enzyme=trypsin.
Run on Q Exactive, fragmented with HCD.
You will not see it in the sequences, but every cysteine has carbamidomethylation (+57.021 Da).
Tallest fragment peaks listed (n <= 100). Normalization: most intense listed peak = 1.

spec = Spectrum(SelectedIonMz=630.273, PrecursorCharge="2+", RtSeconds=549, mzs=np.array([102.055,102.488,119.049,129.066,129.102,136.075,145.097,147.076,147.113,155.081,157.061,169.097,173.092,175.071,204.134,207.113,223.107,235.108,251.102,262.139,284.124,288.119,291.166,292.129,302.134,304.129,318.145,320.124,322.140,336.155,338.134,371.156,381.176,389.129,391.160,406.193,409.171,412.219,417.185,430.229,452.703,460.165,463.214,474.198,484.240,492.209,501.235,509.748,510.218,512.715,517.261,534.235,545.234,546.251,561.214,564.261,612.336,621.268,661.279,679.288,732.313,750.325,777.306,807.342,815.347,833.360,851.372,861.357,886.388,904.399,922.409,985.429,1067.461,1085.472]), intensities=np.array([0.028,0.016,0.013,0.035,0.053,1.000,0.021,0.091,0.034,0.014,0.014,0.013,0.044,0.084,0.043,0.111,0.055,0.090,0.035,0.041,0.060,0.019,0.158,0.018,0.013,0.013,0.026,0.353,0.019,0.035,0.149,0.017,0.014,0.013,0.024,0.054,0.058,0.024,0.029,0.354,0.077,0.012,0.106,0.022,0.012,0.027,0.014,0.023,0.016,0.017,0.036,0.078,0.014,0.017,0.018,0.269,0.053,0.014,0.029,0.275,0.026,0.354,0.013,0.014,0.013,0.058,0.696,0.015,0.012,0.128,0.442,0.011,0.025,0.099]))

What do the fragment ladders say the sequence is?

The precursor at m/z 630.273 with charge 2+ has a neutral mass of 1258.531 Da.

y series | from C-terminus | start H2O + H+ (19.018):
y1 147.113: +128.095 = K
y2 204.134: +57.021 = G
y3 291.166: +87.032 = S
y4 406.193: +115.027 = D
y5 463.214: +57.021 = G
y6 564.261: +101.047 = T
y7 679.288: +115.027 = D
y8 750.325: +71.037 = A
y9 851.372: +101.047 = T
y10 922.409: +71.037 = A
y11 1085.472: +163.063 = Y
Between the last y ion and the whole peptide (MH+): 174.07 = a gap consistent with S + S

Here is the b series, read from the N-terminus and starting from a proton (1.007):
b2 175.071: +174.064 = a gap consistent with S + S
b3 338.134: +163.063 = Y
b4 409.171: +71.037 = A
b5 510.218: +101.047 = T

Putting the steps together: (174.064 Da)YATADTGDSGK. This is not a full sequence.

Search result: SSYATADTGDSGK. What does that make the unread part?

SS accounts for the 174.064 gap (calc. 174.064).
Whole peptide: calculated 1258.531 Da, measured 1258.531.

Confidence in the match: confident
Assigned peaks: y1 at 147.113, y2 at 204.134, y3 at 291.166, y4 at 406.193, y5 at 463.214, y6 at 564.261, y7 at 679.288, y8 at 750.325, y9 at 851.372, y10 at 922.409, y11 at 1085.472, b2 at 175.071, b3 at 338.134, b4 at 409.171, b5 at 510.218, y1-18 at 129.102, y6-18 at 546.251, y7-18 at 661.279, y8-18 at 732.313, y9-18 at 833.360, y9-18^2 at 417.185, y10-18 at 904.399, y10-18^2 at 452.703, y11-18 at 1067.461, y11-18^2 at 534.235, b2-18 at 157.061, b3-18 at 320.124, b4-18 at 391.160, b5-18 at 492.209, a2 at 147.076, a4 at 381.176, precursor-18^2 at 621.268, internal AT-28 at 145.097, internal AT-18 at 155.081, internal AT at 173.092, internal YA-28 at 207.113, internal SY-28 at 223.107, internal YA at 235.108, internal SY at 251.102, internal TAD at 288.119, internal SYA-18 at 304.129, internal YAT-18 at 318.145, internal SYA at 322.140, internal YAT at 336.155, internal DTGD at 389.129, imm(Y) at 136.075